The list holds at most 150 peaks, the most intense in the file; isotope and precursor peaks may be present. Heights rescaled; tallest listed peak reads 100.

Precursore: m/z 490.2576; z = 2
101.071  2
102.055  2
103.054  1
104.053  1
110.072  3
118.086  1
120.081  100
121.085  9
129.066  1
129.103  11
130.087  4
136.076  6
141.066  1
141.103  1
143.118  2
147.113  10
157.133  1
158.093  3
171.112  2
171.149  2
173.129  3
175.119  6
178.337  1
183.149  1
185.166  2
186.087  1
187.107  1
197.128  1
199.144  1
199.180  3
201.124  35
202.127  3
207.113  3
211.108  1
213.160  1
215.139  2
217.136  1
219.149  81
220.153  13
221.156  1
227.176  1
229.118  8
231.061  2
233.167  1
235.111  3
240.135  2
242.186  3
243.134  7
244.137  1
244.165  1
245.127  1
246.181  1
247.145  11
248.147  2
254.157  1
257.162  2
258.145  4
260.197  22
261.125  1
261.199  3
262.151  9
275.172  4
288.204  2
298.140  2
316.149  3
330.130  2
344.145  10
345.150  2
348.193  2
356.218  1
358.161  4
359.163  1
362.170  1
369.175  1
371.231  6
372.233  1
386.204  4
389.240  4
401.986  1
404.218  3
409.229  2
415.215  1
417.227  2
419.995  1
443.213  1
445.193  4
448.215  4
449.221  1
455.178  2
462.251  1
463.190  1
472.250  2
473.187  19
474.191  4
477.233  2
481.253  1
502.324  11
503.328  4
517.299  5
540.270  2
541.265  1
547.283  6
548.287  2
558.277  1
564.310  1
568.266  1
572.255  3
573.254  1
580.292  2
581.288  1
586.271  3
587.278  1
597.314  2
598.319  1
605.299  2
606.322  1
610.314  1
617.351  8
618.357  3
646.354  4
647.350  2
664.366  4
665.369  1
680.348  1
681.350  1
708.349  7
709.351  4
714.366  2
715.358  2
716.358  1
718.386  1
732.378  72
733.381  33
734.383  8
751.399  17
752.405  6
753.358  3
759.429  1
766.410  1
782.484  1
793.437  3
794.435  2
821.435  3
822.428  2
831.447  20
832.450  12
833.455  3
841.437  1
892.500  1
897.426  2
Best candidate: DLSFIEQK (prob. 95%)
Mods: none
Precursor mass error: -1.6 ppm
Share of listed intensity explained: 31%
Backbone bonds with an ion: 6 of 7
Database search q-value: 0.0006
Protein match: Alanyl-tRNA synthetase-related protein (VC_0764, Q9KTW6)
Protein positions: 216-223
Observed mass: 978.501 Da
Annotated peaks:
120.081,Imm-F
201.124,a2
751.399,y6
129.103,y1-H2O
147.113,y1
121.085,Imm-F iso1
229.118,b2
752.405,y6 iso1
517.299,y4
386.204,y3-H2O
664.366,y5
130.087,y1-NH3
275.172,y2
646.354,y5-H2O
258.145,y2-NH3
316.149,b3
202.127,a2 iso1
404.218,y3
298.140,b3-H2O
348.193,internal-LSF
102.055,Imm-E
257.162,y2-H2O
101.071,Imm-Q
477.233,internal-SFIE
481.253,precursor-H2O++
665.369,y5 iso1
211.108,b2-H2O
Probable co-eluting peptide: FVDDLELK (2+, m/z 489.76): b2 247.145, y2 260.197, b3 362.170, y3 389.240, y4 502.324, y5 617.351, y6 732.378, y7 831.447

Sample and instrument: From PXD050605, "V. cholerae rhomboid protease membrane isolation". The sample was obtained from Vibrio cholerae O1 biovar El Tor str. N16961. Sample conditions: strain: N16961; material: membrane fraction; fraction: gel band 10. Enzymatic digestion was performed using trypsin. What were the spectra measured on? Orbitrap Fusion Lumos.